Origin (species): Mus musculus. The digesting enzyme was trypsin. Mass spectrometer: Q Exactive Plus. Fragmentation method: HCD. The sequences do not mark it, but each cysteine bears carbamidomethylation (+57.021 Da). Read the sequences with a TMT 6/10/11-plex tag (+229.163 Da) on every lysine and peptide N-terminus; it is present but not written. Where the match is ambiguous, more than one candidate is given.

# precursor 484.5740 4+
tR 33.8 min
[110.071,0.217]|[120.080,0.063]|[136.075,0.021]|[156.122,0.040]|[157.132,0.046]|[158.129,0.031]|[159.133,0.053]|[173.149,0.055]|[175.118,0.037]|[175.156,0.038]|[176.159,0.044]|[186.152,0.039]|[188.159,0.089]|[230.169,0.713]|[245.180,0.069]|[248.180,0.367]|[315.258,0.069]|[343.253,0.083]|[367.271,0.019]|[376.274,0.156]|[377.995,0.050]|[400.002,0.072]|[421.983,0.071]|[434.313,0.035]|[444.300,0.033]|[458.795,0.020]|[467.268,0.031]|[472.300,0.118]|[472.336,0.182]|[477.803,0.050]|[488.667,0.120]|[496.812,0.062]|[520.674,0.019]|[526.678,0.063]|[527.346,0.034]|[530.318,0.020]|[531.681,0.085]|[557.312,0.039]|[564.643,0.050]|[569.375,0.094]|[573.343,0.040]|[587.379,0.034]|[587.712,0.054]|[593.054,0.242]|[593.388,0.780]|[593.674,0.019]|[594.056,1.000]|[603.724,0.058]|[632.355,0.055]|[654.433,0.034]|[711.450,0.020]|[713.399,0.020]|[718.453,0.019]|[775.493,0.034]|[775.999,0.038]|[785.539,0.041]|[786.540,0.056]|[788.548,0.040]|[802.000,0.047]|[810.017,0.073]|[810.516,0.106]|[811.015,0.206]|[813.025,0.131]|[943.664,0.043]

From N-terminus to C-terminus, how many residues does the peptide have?
It has 8 residues.

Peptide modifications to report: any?
The answer is no.

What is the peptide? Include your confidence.
LEYKPIKK (prob. 99%)

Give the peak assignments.
| m/z | ion |
|---|---|
| 376.274 | y1 |
| 367.271 | y2^2 |
| 245.180 | y2^3 |
| 943.664 | y4 |
| 472.336 | y4^2 |
| 434.313 | y5^3 |
| 488.667 | y6^3 |
| 531.681 | y7^3 |
| 343.253 | b1 |
| 472.300 | b2 |
| 496.812 | b4^2 |
| 520.674 | b7^3 |
| 315.258 | a1 |
| 444.300 | a2 |
| 136.075 | Imm-Y |
| 230.169 | intact tag |

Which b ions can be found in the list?
b1, b2, b4 and b7.

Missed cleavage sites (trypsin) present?
missed=1; after K7.